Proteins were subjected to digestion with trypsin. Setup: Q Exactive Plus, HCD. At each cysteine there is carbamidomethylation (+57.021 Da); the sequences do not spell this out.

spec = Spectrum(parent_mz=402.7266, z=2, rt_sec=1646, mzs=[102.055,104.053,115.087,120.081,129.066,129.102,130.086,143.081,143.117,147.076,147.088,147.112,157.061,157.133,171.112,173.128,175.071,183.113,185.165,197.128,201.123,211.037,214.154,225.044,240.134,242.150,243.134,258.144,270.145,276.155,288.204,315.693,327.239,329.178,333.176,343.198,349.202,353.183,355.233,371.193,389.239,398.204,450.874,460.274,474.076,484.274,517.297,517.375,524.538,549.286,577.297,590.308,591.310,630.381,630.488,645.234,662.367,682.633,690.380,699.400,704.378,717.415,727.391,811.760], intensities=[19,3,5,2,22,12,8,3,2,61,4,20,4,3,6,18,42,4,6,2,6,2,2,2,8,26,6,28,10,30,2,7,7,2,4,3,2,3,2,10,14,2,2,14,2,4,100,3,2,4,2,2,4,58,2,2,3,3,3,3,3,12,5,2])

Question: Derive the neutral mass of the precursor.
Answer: Evaluating 2 × (m/z − 1.00728) gives 803.439 Da.

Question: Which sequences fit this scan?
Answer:
1. SSLGAIEK	99%

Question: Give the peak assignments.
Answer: {"102.055": "Imm-E", "129.066": "internal-GA", "129.102": "y1-H2O", "130.086": "y1-NH3", "143.117": "internal-LG-CO", "147.076": "a2", "147.112": "y1", "157.061": "b2-H2O", "171.112": "internal-LG", "173.128": "internal-SL-CO", "175.071": "b2", "183.113": "internal-SL-H2O", "201.123": "internal-SL", "242.150": "internal-LGA", "243.134": "internal-IE", "258.144": "y2-H2O", "270.145": "b3-H2O", "276.155": "y2", "315.693": "y6²⁺", "329.178": "internal-SLGA", "355.233": "internal-LGAI", "371.193": "internal-GAIE", "389.239": "y3", "398.204": "b5-H2O", "460.274": "y4", "517.297": "y5", "630.381": "y6", "699.400": "y7-H2O", "717.415": "y7"}

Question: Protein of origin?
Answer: Ribosome-recycling factor, chloroplastic (Mp_5g14000, A0AAF6BI55), residues 177 to 184; the same sequence is also encoded elsewhere (other genes: 1).

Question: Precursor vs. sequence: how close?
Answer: Theory gives m/z 402.7267; the error is then -0.3 ppm.

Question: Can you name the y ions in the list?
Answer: y1, y2, y3, y4, y5, y6 and y7.